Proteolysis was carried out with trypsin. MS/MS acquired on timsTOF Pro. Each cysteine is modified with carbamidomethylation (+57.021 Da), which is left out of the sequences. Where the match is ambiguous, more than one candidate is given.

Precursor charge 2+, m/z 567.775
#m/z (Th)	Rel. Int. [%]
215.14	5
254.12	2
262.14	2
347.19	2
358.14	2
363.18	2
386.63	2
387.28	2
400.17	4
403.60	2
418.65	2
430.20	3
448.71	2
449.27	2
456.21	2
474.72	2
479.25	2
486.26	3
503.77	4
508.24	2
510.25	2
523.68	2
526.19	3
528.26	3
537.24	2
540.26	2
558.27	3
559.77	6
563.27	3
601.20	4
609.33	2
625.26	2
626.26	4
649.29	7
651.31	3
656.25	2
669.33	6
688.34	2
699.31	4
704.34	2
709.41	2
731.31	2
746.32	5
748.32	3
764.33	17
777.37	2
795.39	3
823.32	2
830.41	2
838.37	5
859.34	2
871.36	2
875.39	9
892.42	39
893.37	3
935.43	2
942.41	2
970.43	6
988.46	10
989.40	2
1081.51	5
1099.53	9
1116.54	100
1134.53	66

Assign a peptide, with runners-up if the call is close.
EIKDSNWDK - near certain

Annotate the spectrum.
a2+ 215.14
y2+ 262.14
b4+ 486.26
y5+ 649.29
b6-H2O+ 669.33
y6-H2O+ 746.32
y6+ 764.33
y7-NH3+ 875.39
y7+ 892.42
b8-H2O+ 970.43

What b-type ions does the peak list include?
b4.

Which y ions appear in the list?
y2, y5, y6 and y7.

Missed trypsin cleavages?
Yes, 1; the enzyme did not cut after K3.

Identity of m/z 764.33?
The ion y6+ accounts for m/z 764.33: the last 6 residues (DSNWDK), charge 1+.